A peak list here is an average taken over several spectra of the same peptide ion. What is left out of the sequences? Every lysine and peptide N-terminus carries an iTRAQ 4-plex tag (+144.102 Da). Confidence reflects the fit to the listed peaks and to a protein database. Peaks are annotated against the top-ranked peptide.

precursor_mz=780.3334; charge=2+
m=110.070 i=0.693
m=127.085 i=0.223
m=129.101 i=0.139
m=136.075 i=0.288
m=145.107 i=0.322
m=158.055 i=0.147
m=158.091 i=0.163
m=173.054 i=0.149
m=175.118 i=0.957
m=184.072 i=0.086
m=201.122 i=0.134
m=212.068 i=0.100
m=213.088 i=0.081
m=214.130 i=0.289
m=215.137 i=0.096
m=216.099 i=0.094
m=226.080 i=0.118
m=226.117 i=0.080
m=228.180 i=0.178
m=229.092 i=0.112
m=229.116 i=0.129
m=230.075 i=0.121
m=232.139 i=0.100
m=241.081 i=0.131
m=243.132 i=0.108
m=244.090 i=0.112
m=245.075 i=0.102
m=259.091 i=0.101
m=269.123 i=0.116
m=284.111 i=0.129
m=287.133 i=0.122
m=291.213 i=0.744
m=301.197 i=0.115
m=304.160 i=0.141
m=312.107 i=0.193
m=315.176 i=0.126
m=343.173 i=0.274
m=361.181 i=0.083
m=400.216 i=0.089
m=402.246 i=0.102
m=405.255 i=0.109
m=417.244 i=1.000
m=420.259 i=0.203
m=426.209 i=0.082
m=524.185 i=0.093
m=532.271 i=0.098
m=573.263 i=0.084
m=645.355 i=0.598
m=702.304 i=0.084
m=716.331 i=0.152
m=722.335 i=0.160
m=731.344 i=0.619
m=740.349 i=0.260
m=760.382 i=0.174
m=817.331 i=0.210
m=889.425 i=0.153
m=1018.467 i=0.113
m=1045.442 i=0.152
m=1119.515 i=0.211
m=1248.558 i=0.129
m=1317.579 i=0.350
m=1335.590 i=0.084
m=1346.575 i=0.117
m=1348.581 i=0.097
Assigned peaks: {"y(1) +R": 175.118, "y(2) +E": 304.160, "y(3) +L": 417.244, "y(4) +D": 532.271, "y(5) +L": 645.355, "y(6) +D": 760.382, "y(7) +E": 889.425, "y(8) +E": 1018.467, "y(9) +T": 1119.515, "y(10) +E": 1248.558, "b(1) +S[Phospho]": 312.107, "y(1)-NH3": 158.091, "y(2)-NH3": 287.133, "y(3)-NH3": 400.216, "b(2)-H3PO4": 343.173, "b(3)-H2O": 524.185, "b(4)-H3PO4": 573.263, "b(5)-H3PO4": 702.304, "b(6)-H3PO4": 817.331, "b(8)-H3PO4": 1045.442, "a(1)": 284.111, "precursor-H3PO4++": 731.344, "internal DL-CO": 201.122, "internal LE-CO": 215.137, "internal DL": 229.116, "internal EE-H2O": 241.081, "internal LE": 243.132, "internal ED": 245.075, "internal EE": 259.091, "cleaved tag": 145.107}
Candidate: S[Phospho]ETEEDLDLER
Match confidence: 99%
Explained intensity: 53%
Order taken from the database: none

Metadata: The sample was sourced from Plasmodium falciparum. Fragmentation mode: HCD.